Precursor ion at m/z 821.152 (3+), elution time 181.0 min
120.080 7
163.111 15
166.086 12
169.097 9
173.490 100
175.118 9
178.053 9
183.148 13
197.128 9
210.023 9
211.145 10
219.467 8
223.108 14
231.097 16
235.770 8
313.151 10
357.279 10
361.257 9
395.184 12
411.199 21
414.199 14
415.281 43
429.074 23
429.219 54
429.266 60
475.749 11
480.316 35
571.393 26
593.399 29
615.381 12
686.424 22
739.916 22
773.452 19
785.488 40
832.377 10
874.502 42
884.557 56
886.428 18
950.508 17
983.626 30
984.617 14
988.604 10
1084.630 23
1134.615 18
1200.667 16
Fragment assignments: y8+ = 884.557, y7+ = 785.488, b5+ = 480.316, y9+ = 983.626, b6+ = 593.399, y5+ = 571.393, y6+ = 686.424, int. PQS = 313.151, y1+ = 175.118, b2+ = 169.097
Assignment: APVIVIPQSSLSTNAVVVDLGLIR (highly likely)
Modifications: none
Elemental formula: C111H193N29O33
Calculated monoisotopic mass: 2460.4316 Da
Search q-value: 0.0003
Source protein: Intermembrane lipid transfer protein VPS13C (Vps13c, Q8BX70)
Protein positions: 1245-1268
Taxon: Mus musculus

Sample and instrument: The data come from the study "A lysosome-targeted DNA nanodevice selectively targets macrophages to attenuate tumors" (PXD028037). The sample under study is from Mus musculus. Cells lysed in 4% sodium deoxycholate, reduced with DTT, alkylated with iodoacetamide, trypsin digested overnight, SDC removed by TFA precipitation, desalted on Oasis HLB µElution plate; LC-MS/MS on Orbitrap Fusion Lumos. Digest: trypsin. Instrument used: Orbitrap Fusion Lumos. Fragmentation used: HCD.